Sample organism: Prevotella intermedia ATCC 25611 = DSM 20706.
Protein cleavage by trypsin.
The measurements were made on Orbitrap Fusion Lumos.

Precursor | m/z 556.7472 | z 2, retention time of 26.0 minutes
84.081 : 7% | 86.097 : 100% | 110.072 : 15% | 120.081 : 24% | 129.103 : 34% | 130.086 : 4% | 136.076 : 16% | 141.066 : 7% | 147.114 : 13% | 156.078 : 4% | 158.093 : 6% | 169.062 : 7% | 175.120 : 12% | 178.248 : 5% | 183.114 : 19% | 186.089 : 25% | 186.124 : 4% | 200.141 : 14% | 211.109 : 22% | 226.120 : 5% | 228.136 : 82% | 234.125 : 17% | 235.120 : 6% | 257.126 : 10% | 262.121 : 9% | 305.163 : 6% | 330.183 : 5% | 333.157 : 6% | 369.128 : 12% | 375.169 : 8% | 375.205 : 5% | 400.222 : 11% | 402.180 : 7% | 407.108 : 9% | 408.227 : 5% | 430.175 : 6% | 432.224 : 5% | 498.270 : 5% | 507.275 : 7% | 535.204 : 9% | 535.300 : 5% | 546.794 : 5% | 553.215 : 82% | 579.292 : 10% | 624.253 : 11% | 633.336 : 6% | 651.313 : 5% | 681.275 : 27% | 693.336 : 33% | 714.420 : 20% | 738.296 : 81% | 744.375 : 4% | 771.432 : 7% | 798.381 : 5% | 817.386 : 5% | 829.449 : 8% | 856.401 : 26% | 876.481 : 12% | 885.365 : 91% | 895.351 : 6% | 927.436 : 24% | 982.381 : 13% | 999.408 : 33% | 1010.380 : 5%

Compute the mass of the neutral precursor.
Multiplying (m/z − 1.00728) by 2 gives a neutral mass of 1111.480 Da.

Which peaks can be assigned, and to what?
84.081 → immonium K-NH3
86.097 → immonium L/I
120.081 → immonium F
129.103 → y(1)-H2O
130.086 → y(1)-NH3
147.114 → y(1)
186.089 → int. GGA
200.141 → a(2)
211.109 → b(2)-NH3
226.120 → int. GAP
228.136 → b(2)
234.125 → int. NF-CO
262.121 → int. NF
333.157 → int. FGGA
369.128 → y(2)
375.205 → b(3)
407.108 → int. PSC[Cysteinyl]
432.224 → b(4)
535.204 → y(4)-H2O
553.215 → y(4)
624.253 → y(5)
681.275 → y(6)
738.296 → y(7)
744.375 → b(8)
885.365 → y(8)
982.381 → y(9)-NH3
999.408 → y(9)

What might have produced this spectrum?
INFGGAPSC[Cysteinyl]K - 90%

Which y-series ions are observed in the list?
y1, y2, y4, y5, y6, y7, y8 and y9.

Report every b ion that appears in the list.
b2, b3, b4 and b8.